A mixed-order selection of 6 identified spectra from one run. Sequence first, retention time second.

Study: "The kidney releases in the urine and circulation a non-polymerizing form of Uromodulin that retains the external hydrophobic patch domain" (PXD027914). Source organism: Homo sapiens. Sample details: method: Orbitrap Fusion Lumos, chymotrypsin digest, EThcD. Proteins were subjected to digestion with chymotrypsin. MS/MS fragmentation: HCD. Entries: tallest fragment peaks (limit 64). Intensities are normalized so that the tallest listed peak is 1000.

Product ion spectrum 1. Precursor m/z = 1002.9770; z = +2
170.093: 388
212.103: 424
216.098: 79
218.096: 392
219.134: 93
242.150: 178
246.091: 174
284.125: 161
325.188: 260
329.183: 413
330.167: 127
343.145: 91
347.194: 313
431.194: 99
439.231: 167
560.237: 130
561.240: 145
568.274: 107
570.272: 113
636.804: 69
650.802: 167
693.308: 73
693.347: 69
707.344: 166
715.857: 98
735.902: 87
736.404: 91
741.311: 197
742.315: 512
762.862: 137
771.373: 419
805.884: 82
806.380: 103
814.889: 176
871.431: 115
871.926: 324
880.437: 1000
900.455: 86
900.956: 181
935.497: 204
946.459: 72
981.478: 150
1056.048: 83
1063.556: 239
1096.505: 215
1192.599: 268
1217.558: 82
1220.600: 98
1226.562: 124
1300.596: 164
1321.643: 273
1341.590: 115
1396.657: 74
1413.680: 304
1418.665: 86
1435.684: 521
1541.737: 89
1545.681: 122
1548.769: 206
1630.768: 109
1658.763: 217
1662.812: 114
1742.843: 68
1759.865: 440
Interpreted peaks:
* 219.134 = y2
* 347.194 = y3
* 935.497 = y8
* 1063.556 = y9
* 1192.599 = y10
* 1321.643 = y11
* 1435.684 = y12
* 1548.769 = y13
* 1662.812 = y14
* 1759.865 = y15
* 880.437 = y15^2+
* 246.091 = b2
* 343.145 = b3
* 570.272 = b5
* 1226.562 = b10
* 1341.590 = b11
* 1545.681 = b13
* 1658.763 = b14
* 329.183 = y3-H2O
* 330.167 = y3-NH3
* 1418.665 = y12-NH3
* 1742.843 = y15-NH3
* 871.431 = y15-H2O^2+
* 871.926 = y15-NH3^2+
* 218.096 = a2
* 1630.768 = a14
* 212.103 = PN internal
* 216.098 = QS internal
* 242.150 = IQ internal
* 325.188 = PNL internal
* 439.231 = PNLN internal
* 568.274 = PNLNE internal
Peptide: NMPNLNEEQRN(deam)GFIQSL
Confidence in the match: 0.99
Retention time: 101.1 min

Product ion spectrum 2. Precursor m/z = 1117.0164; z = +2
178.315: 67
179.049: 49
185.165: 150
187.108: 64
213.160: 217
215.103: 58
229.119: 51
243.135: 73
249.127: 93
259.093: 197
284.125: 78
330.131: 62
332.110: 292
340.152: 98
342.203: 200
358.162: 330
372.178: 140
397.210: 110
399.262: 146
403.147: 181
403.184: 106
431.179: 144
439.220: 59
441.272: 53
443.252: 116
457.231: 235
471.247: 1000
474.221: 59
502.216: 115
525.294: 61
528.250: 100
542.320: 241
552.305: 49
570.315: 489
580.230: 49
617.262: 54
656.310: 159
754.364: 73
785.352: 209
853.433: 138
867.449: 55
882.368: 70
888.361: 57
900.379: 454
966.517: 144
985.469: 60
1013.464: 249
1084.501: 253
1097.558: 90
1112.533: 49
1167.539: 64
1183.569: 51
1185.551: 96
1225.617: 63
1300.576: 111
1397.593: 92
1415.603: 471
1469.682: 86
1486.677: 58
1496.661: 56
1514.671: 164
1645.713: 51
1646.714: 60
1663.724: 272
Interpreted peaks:
* 249.127 = y2
* 580.230 = y5
* 1663.724 = y15
* 213.160 = b2
* 342.203 = b3
* 471.247 = b4
* 570.315 = b5
* 853.433 = b8
* 966.517 = b9
* 1097.558 = b10
* 1225.617 = b11
* 1469.682 = b13
* 1645.713 = y15-H2O
* 552.305 = b5-H2O
* 185.165 = a2
* 443.252 = a4
* 542.320 = a5
* 284.125 = PGE internal
* 330.131 = DDV internal
* 332.110 = TDD internal
* 340.152 = EEV-H2O internal
* 358.162 = EEV internal
* 372.178 = IEE internal
* 397.210 = PGEL internal
* 403.147 = ATDD internal
* 431.179 = TDDV internal
* 528.250 = PGELM internal
* 656.310 = PGELMQ internal
* 1646.714 = y15-H2O M+1
Peptide: VIEEVPGELMQEDLATDDVM
Confidence in the match: 0.99
Retention time: 146.7 min

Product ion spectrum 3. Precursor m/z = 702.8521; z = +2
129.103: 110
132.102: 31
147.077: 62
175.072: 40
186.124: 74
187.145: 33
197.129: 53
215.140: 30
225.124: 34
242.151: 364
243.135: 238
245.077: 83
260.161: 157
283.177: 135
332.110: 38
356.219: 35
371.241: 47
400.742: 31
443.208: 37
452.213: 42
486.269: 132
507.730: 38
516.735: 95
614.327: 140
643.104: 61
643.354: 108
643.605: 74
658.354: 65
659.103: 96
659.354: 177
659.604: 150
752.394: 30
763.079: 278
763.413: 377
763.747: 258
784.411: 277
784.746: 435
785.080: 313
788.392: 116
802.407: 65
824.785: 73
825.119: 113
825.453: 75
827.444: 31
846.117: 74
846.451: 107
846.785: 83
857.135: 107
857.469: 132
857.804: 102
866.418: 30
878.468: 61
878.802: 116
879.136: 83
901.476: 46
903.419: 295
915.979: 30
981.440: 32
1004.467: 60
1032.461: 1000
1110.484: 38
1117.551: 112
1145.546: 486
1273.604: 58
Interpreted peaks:
* 132.102 = y1
* 260.161 = y2
* 371.241 = b3
* 486.269 = b4
* 614.327 = b5
* 788.392 = b7
* 903.419 = b8
* 452.213 = b8^2+
* 1032.461 = b9
* 516.735 = b9^2+
* 1145.546 = b10
* 1273.604 = b11
* 242.151 = y2-H2O
* 243.135 = y2-NH3
* 356.219 = y3-NH3
* 443.208 = b8-H2O^2+
* 507.730 = b9-H2O^2+
* 1004.467 = a9
* 1117.551 = a10
* 332.110 = SDE internal
Peptide: RTLN(deam)QSSDELQL
Confidence in the match: 0.99
Retention time: 54.8 min

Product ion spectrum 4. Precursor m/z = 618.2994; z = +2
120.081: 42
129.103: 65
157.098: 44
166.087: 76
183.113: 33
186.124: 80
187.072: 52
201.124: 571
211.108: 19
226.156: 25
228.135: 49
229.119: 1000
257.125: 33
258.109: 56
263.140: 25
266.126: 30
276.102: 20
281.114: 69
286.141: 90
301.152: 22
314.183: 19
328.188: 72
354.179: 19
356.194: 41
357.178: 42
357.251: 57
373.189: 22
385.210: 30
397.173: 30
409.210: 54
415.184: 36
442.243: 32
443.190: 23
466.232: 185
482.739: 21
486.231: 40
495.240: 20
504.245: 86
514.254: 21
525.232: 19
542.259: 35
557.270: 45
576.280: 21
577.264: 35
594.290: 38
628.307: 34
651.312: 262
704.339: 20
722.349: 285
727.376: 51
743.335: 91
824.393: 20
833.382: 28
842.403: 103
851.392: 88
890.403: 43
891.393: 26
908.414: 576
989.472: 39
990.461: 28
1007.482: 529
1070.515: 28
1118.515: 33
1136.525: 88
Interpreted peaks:
* 166.087 = y1
* 281.114 = y2
* 409.210 = y3
* 466.232 = y4
* 594.290 = y5
* 651.312 = y6
* 722.349 = y7
* 851.392 = y8
* 908.414 = y9
* 1007.482 = y10
* 504.245 = y10^2+
* 1136.525 = y11
* 229.119 = b2
* 328.188 = b3
* 385.210 = b4
* 514.254 = b5
* 1070.515 = b11
* 576.280 = y5-H2O
* 577.264 = y5-NH3
* 704.339 = y7-H2O
* 833.382 = y8-H2O
* 890.403 = y9-H2O
* 891.393 = y9-NH3
* 989.472 = y10-H2O
* 990.461 = y10-NH3
* 495.240 = y10-H2O^2+
* 1118.515 = y11-H2O
* 211.108 = b2-H2O
* 201.124 = a2
* 129.103 = VG-CO internal
* 157.098 = VG internal
* 186.124 = GK internal
* 187.072 = GE internal
* 257.125 = AGQ internal
* 258.109 = GEA internal
* 286.141 = EVG internal
* 301.152 = GKD internal
* 314.183 = QGK internal
* 357.178 = VGEA internal
* 415.184 = EVGE internal
* 120.081 = immonium F
Peptide: VEVGEAGQGKDF
Confidence in the match: 0.99
Retention time: 28.5 min

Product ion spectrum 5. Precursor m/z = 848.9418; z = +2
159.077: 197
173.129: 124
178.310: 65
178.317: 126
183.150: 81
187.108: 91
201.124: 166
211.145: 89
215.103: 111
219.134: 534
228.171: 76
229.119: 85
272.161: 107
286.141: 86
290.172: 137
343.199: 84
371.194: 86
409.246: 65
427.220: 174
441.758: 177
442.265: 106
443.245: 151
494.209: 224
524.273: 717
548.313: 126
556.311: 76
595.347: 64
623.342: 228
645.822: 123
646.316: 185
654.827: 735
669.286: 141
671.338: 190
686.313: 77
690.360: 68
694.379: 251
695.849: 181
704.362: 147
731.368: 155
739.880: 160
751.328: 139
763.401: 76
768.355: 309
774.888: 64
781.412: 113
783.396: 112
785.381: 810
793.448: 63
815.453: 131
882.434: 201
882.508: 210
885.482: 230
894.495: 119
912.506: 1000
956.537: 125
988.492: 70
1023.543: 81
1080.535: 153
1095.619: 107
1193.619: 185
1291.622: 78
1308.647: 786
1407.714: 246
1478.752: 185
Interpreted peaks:
* 219.134 = y2
* 290.172 = y3
* 815.453 = y8
* 912.506 = y9
* 228.171 = b2
* 343.199 = b3
* 442.265 = b4
* 556.311 = b5
* 671.338 = b6
* 785.381 = b7
* 882.434 = b8
* 1080.535 = b10
* 1193.619 = b11
* 1308.647 = b12
* 654.827 = b12^2+
* 1407.714 = b13
* 704.362 = b13^2+
* 1478.752 = b14
* 739.880 = b14^2+
* 783.396 = b15^2+
* 201.124 = y2-H2O
* 272.161 = y3-H2O
* 894.495 = y9-H2O
* 211.145 = b2-NH3
* 768.355 = b7-NH3
* 1291.622 = b12-NH3
* 645.822 = b12-H2O^2+
* 646.316 = b12-NH3^2+
* 695.849 = b13-NH3^2+
* 731.368 = b14-NH3^2+
* 774.888 = b15-NH3^2+
* 159.077 = AS internal
* 187.108 = DV-CO internal
* 215.103 = DV internal
* 229.119 = LD internal
* 286.141 = DVA internal
* 409.246 = PPTL internal
* 427.220 = PTLD internal
* 524.273 = PPTLD internal
* 623.342 = PPTLDV internal
Peptide: VKDVNDNPPTLDVASL
Confidence in the match: 0.99
Retention time: 84.2 min

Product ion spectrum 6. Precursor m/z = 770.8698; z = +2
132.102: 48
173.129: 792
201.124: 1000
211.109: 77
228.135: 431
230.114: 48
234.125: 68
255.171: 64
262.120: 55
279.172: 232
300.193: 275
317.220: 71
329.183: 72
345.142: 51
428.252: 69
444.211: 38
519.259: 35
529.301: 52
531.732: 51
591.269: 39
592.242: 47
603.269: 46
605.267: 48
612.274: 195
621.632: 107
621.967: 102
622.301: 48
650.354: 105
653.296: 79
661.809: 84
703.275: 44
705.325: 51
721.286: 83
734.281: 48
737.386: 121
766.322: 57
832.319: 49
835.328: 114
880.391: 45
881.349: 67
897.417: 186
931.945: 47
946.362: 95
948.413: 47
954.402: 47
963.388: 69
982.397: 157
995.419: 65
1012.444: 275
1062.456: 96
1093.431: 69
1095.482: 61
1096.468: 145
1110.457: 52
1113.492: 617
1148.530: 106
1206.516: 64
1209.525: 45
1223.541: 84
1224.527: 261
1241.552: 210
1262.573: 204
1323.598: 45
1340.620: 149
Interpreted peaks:
* 132.102 = y1
* 279.172 = y2
* 650.354 = y5
* 737.386 = y6
* 897.417 = y7
* 1012.444 = y8
* 1113.492 = y9
* 1241.552 = y10
* 1340.620 = y11
* 201.124 = b2
* 300.193 = b3
* 428.252 = b4
* 529.301 = b5
* 1148.530 = b10
* 1262.573 = b11
* 705.325 = b12^2+
* 880.391 = y7-NH3
* 995.419 = y8-NH3
* 1095.482 = y9-H2O
* 1096.468 = y9-NH3
* 1223.541 = y10-H2O
* 1224.527 = y10-NH3
* 612.274 = y10-H2O^2+
* 1323.598 = y11-NH3
* 661.809 = y11-H2O^2+
* 173.129 = a2
* 228.135 = VQ internal
* 230.114 = QT internal
* 234.125 = NF-CO internal
* 262.120 = NF internal
* 329.183 = VQT internal
* 345.142 = QTN(deam) internal
* 444.211 = VQTN(deam) internal
* 519.259 = KENF internal
Peptide: SIVQTN(deam)C(cam)SKENFL
Confidence in the match: 0.99
Retention time: 63.1 min